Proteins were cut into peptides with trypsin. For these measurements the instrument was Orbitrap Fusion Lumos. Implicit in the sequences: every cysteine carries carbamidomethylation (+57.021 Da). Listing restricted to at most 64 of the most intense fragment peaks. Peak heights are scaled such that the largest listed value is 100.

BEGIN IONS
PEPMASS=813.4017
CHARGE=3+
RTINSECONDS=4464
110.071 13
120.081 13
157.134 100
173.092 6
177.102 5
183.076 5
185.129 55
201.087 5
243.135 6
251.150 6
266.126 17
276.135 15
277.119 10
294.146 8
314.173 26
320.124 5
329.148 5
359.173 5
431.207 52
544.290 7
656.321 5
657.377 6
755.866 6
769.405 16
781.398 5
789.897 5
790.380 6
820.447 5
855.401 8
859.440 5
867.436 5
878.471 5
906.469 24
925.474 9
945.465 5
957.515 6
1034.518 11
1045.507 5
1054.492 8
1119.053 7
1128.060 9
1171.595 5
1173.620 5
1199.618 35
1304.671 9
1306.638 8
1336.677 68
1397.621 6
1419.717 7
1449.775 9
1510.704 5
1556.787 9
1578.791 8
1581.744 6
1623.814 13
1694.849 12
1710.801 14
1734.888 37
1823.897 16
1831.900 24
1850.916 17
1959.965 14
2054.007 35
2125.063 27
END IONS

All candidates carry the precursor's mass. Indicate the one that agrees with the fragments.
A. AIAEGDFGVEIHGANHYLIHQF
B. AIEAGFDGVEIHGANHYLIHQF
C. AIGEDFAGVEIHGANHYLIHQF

Choose B, AIEAGFDGVEIHGANHYLIHQF.

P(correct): 99%
Ion assignments: 110.071 -> H immonium, 120.081 -> F immonium, 157.134 -> a2, 173.092 -> internal EA-28, 183.076 -> internal EA-18, 185.129 -> b2, 201.087 -> internal EA, 243.135 -> internal IE, 251.150 -> internal IH, 266.126 -> internal HQ, 276.135 -> y2-18, 277.119 -> y2-17, 294.146 -> y2, 314.173 -> b3, 320.124 -> internal GFD, 431.207 -> y3, 544.290 -> y4, 657.377 -> y5, 781.398 -> y13-17(2+), 789.897 -> y13(2+), 820.447 -> y6, 859.440 -> y15-17(2+), 925.474 -> y16(2+), 957.515 -> y7, 1054.492 -> y19-17(2+), 1119.053 -> y20-17(2+), 1128.060 -> b21-18(2+), 1199.618 -> y10, 1336.677 -> y11, 1449.775 -> y12, 1578.791 -> y13, 1734.888 -> y15, 1831.900 -> y16-18, 2054.007 -> y18, 2125.063 -> y19